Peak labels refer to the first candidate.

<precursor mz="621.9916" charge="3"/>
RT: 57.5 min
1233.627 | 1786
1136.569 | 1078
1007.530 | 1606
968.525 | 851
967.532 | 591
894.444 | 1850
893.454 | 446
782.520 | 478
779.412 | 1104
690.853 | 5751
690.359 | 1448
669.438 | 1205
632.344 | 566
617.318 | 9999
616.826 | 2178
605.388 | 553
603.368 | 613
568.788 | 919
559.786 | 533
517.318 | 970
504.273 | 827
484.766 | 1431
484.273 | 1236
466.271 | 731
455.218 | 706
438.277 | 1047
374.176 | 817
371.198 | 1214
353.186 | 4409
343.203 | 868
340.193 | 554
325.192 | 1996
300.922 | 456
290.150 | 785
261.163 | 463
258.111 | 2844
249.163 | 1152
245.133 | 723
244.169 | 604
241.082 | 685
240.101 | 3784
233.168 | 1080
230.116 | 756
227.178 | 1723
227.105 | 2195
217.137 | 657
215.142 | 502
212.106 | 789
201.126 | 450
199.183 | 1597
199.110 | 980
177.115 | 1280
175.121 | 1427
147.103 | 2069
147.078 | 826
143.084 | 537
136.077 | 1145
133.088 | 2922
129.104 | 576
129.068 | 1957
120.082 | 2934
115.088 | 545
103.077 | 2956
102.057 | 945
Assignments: 175.121: y1+; 290.150: y2+; 517.318: y4+; 632.344: y5+; 779.412: y6+; 894.444: y7+; 1007.530: y8+; 504.273: y8++; 1136.569: y9+; 568.788: y9++; 1233.627: y10+; 617.318: y10++; 690.853: y11++; 258.111: b2+; 371.198: b3+; 559.786: y9-H2O++; 240.101: b2-H2O+; 241.082: b2-NH3+; 353.186: b3-H2O+; 466.271: b4-H2O+; 102.057: a1+; 230.116: a2+; 343.203: a3+; 199.110: internal-PE-CO; 199.183: internal-LI-CO; 217.137: internal-FP-CO; 227.105: internal-PE; 227.178: internal-LI; 233.168: internal-IF-CO; 245.133: internal-FP; 261.163: internal-IF; 340.193: internal-PEI; 374.176: internal-FPE; 455.218: internal-PEID; 120.082: imm. F
Suggested sequence: EQLIFPEIDFDKVN(+0.98)R
P(correct): 99%
Chemical formula: C85H130N20O27
Monoisotopic mass: 1862.9414 Da
Explained intensity: 65%
Bonds covered: 12 of 14
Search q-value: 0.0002
Neutral mass: 1862.953 Da
Order taken from the database: E1-Q2, K12-V13

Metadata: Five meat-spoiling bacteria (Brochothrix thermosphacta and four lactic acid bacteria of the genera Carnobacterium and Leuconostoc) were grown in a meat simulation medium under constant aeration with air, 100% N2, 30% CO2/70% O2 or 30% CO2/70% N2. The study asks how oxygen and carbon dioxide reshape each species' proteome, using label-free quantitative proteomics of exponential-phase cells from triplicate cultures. Sample conditions: material: bacterial cells; medium: meat simulation medium; time: exponential growth phase. For digestion, trypsin was used. Tandem mass spectra were obtained on Q Exactive HF-X by means of HCD fragmentation.